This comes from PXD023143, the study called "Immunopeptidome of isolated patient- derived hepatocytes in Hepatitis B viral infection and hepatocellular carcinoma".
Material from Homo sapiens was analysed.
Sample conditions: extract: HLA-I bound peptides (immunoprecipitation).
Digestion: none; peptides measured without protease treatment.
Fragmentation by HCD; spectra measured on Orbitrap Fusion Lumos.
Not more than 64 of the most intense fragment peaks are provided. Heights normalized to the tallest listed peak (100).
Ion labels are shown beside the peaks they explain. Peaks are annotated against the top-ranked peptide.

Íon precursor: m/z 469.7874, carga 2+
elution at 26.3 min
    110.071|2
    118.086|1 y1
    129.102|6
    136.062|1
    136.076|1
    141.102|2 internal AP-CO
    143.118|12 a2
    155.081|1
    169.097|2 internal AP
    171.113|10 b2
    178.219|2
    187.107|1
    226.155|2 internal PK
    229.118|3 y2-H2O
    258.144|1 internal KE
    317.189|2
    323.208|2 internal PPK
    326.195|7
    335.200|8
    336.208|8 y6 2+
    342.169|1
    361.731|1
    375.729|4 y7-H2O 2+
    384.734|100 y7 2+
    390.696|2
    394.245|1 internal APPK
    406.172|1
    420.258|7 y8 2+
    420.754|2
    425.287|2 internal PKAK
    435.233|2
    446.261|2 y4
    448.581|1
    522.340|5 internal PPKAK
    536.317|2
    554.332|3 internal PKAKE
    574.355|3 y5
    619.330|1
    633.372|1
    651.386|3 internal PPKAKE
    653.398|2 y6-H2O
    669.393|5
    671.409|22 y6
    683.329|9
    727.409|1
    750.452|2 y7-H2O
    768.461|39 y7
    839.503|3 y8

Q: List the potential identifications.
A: VAPPKAKEV, 99%

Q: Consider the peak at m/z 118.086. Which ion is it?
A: m/z 118.086: y1, the last residue (V), charge 1+.

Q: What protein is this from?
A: Alcohol dehydrogenase 6 (ADH6, P28332), residues 29 to 37.

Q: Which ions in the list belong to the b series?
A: b2.